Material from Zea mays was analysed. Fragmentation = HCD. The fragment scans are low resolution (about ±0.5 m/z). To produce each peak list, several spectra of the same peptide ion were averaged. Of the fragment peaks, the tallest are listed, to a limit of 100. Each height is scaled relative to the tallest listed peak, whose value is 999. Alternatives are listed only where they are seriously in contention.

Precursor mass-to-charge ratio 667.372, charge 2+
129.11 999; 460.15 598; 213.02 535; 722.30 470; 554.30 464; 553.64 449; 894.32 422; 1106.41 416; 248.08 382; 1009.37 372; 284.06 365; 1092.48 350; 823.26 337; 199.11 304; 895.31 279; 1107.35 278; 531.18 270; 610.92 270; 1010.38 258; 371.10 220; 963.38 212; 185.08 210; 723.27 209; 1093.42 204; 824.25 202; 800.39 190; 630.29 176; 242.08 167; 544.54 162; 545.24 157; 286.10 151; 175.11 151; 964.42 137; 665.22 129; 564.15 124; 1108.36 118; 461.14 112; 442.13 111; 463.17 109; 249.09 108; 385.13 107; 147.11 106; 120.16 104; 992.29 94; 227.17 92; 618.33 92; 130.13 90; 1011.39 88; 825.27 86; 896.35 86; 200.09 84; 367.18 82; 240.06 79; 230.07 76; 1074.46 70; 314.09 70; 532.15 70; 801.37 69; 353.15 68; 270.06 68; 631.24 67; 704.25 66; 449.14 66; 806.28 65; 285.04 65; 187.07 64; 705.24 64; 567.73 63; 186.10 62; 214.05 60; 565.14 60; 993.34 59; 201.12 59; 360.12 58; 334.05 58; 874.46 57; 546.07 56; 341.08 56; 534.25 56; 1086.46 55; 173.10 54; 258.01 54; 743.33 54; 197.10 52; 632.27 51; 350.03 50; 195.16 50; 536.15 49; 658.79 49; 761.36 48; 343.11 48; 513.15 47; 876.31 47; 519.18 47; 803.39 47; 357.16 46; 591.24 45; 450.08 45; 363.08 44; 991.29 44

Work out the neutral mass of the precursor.
1332.729 Da = 2 × (m/z − 1.00728).

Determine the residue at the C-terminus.
K (lysine).

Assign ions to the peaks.
147.11 → y1 +K
248.08 → y2 +T
363.08 → y3 +D
460.15 → y4 +P
531.18 → y5 +A
630.29 → y6 +V
743.33 → y7 +I
800.39 → y8 +G
963.38 → y9 +Y
1092.48 → y10 +E
610.92 → y11++ +K
242.08 → b2 +IK
371.10 → b3 +E
534.25 → b4 +Y
591.24 → b5 +G
704.25 → b6 +I
803.39 → b7 +V
874.46 → b8 +A
1086.46 → b10 +PD
129.11 → y1-H2O
230.07 → y2-H2O
442.13 → y4-H2O
513.15 → y5-H2O
1074.46 → y10-H2O
353.15 → b3-H2O
343.11 → a3
461.14 → y4 isotope
532.15 → y5 isotope
631.24 → y6 isotope
801.37 → y8 isotope
964.42 → y9 isotope
1093.42 → y10 isotope

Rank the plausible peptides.
IKEYGIVAPDTK, very high, 99%

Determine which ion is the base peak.
m/z 129.11 is due to y1-H2O, that is, the last residue (K), charge 1+ after loss of water.